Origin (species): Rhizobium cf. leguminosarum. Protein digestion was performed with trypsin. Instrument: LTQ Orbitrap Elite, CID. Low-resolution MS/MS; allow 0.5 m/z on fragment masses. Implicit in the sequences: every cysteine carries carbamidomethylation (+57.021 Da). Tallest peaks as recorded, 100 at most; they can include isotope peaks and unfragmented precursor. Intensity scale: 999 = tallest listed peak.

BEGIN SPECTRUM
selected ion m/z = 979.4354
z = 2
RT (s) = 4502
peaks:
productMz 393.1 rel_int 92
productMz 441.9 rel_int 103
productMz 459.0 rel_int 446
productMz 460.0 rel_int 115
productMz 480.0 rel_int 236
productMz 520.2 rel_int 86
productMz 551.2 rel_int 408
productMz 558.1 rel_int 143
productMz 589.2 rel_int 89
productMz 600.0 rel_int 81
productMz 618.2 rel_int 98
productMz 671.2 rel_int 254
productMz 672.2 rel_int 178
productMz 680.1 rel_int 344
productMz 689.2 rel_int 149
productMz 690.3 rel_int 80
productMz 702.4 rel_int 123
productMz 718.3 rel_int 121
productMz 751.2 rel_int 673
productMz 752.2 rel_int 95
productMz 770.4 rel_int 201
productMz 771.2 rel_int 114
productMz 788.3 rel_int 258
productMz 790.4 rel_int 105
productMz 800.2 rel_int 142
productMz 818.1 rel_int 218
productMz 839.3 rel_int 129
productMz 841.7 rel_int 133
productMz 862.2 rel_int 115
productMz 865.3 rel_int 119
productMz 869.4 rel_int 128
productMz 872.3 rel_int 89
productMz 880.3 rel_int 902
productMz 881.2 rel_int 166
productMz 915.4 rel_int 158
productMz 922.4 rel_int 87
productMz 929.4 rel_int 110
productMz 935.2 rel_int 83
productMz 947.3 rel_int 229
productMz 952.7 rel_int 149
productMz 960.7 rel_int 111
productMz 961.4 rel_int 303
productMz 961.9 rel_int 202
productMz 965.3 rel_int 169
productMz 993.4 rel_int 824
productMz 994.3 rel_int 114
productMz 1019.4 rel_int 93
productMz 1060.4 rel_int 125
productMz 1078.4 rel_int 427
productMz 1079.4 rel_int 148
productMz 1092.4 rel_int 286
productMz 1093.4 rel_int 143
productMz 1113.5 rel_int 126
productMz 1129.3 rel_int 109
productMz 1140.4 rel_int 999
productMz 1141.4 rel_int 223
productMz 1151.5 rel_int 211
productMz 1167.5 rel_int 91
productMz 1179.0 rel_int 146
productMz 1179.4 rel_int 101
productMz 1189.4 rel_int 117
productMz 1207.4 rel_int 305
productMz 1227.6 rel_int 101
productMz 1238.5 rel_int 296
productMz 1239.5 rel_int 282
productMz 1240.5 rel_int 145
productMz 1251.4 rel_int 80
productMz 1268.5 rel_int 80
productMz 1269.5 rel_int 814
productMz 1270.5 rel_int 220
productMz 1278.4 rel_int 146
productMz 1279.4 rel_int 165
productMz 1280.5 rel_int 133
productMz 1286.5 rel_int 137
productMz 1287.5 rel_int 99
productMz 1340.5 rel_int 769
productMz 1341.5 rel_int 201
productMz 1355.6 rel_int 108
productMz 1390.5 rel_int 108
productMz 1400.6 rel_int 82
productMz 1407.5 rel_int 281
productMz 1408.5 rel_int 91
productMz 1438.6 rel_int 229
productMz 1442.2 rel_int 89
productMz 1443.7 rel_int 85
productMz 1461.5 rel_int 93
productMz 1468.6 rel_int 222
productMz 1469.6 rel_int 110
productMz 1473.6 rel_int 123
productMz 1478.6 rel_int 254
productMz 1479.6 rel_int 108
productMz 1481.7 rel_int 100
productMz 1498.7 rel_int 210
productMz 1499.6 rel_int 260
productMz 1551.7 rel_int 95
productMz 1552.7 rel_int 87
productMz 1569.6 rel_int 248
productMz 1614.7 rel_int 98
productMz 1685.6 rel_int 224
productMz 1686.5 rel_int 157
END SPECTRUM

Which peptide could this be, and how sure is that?
AGEMTQAEFLEAEASMSR (secure)

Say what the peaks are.
ion	m/z
y3 +MSR	393.1
y4 +S	480.0
y5 +A	551.2
y6 +E	680.1
y7 +A	751.2
y8 +E	880.3
y9 +L	993.4
y10 +F	1140.4
y11 +E	1269.5
y12 +A	1340.5
y13 +Q	1468.6
y14 +T	1569.6
y16++ +EM	915.4
b6	618.2
b7 +A	689.2
b8 +E	818.1
b9 +F	965.3
b10 +L	1078.4
b11 +E	1207.4
b13 +AE	1407.5
b14 +A	1478.6
y8-H2O	862.2
y11-H2O	1251.4
b8-H2O	800.2
b9-H2O	947.3
b10-H2O	1060.4
b11-H2O	1189.4
b13-NH3	1390.5
b14-NH3	1461.5
b7-H2O or y12++	671.2
b7 13C	690.3
y7 13C	752.2
y8 13C	881.2
y9 13C	994.3
b10 13C	1079.4
y10 13C	1141.4
y11 13C	1270.5
y12 13C	1341.5
b13 13C	1408.5
y13 13C	1469.6
b14 13C	1479.6

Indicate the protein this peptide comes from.
L-arabinonate dehydratase (araD, B5ZZ34, Rhizobium leguminosarum), residues 178 to 195 (other genes whose proteins hold it: 3).

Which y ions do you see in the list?
y3, y4, y5, y6, y7, y8, y9, y10, y11, y12, y13, y14 and y16.

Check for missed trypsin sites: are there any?
Zero missed sites.

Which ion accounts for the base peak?
That's y10 at m/z 1140.4, in other words the last 10 residues (FLEAEASMSR), charge 1+.